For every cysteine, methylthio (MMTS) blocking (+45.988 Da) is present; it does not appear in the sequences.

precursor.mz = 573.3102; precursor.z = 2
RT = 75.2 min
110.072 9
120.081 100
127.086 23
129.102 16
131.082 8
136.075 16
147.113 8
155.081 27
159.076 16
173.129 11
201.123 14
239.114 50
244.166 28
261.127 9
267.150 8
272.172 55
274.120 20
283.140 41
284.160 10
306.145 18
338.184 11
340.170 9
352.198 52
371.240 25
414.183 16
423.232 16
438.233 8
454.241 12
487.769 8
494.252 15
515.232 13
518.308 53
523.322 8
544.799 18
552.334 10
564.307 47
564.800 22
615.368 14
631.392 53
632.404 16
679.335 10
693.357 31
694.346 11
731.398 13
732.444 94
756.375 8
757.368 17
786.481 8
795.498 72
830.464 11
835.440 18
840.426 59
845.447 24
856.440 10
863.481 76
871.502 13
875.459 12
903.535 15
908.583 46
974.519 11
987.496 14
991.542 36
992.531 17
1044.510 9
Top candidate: GPQMTLFVPR, probability 99%
Elemental formula: C52H84N14O13S | Calculated monoisotopic mass: 1144.6063 Da | Precursor error: -0.4 ppm | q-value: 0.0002 | Taxon: Rattus norvegicus
Fragment assignments:
110.072 9 = unknown
120.081 100 = immonium F
127.086 23 = a(2)
129.102 16 = unknown
131.082 8 = unknown
136.075 16 = unknown
147.113 8 = unknown
155.081 27 = b(2)
159.076 16 = unknown
173.129 11 = unknown
201.123 14 = unknown
239.114 50 = unknown
244.166 28 = unknown
261.127 9 = unknown
267.150 8 = unknown
272.172 55 = y(2)
274.120 20 = unknown
283.140 41 = b(3)
284.160 10 = unknown
306.145 18 = unknown
338.184 11 = unknown
340.170 9 = unknown
352.198 52 = unknown
371.240 25 = y(3)
414.183 16 = b(4)
423.232 16 = unknown
438.233 8 = unknown
454.241 12 = unknown
487.769 8 = unknown
494.252 15 = unknown
515.232 13 = b(5)
518.308 53 = y(4)
523.322 8 = unknown
544.799 18 = y(9)++
552.334 10 = unknown
564.307 47 = parent-H2O++
564.800 22 = parent-NH3++
615.368 14 = unknown
631.392 53 = y(5)
632.404 16 = unknown
679.335 10 = unknown
693.357 31 = unknown
694.346 11 = unknown
731.398 13 = unknown
732.444 94 = y(6)
756.375 8 = unknown
757.368 17 = b(7)-H2O
786.481 8 = unknown
795.498 72 = unknown
830.464 11 = unknown
835.440 18 = unknown
840.426 59 = unknown
845.447 24 = unknown
856.440 10 = b(8)-H2O
863.481 76 = y(7)
871.502 13 = unknown
875.459 12 = unknown
903.535 15 = unknown
908.583 46 = unknown
974.519 11 = y(8)-NH3
987.496 14 = unknown
991.542 36 = y(8)
992.531 17 = unknown
1044.510 9 = unknown
Further peaks fit a co-eluting peptide: TGFFEFQAAK (2+), giving y(1) = 147.113, b(2) = 159.076, b(3) = 306.145, y(6) = 693.357, y(7) = 840.426, y(8) = 987.496, y(9) = 1044.510

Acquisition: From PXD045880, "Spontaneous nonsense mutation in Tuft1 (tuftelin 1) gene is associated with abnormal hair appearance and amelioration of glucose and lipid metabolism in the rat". Source species: Rattus norvegicus. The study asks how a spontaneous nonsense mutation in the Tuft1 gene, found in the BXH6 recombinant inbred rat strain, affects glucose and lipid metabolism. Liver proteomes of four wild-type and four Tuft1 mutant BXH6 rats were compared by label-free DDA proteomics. Digestion: trypsin. Mass spectrometer: Orbitrap Exploris 480. Fragmentation method: HCD.